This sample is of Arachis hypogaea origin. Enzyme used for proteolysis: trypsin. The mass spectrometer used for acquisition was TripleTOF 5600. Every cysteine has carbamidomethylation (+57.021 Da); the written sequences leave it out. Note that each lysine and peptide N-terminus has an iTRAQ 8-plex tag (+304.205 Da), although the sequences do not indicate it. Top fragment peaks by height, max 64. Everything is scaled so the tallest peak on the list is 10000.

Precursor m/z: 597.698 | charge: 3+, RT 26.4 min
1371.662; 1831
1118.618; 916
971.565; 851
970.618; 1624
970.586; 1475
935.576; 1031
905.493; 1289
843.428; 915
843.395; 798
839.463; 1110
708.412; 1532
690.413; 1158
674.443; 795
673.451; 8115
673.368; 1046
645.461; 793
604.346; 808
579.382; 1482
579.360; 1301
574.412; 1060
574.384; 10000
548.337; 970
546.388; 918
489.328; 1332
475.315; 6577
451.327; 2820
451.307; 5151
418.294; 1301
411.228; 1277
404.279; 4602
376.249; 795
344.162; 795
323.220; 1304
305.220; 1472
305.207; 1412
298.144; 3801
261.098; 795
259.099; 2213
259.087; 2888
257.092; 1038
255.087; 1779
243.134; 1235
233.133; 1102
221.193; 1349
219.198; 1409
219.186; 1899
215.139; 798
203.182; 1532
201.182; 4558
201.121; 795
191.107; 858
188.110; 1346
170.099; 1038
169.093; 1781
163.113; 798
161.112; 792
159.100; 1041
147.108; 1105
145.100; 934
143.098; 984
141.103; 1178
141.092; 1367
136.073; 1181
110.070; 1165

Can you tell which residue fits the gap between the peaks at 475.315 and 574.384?
gap=99.069; residue=valine (V); residue mass=99.068

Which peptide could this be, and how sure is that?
{"VAVVPAELEQK": "secure, 99%"}

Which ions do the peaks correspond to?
{"404.279": "b1", "475.315": "b2", "546.388": "a3", "574.384": "b3", "579.382": "y2", "645.461": "a4", "673.451": "b4", "690.413": "y3-H2O", "708.412": "y3", "970.586": "b7", "1118.618": "y7"}

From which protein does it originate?
Golgin candidate 6 (Ahy_B05g074471, A0A444YYY1), residues 720 to 730 (not unique: other genes encoding it, 1).

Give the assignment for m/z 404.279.
The peak at m/z 404.279 belongs to b1, i.e. the first residue (V), charge 1+.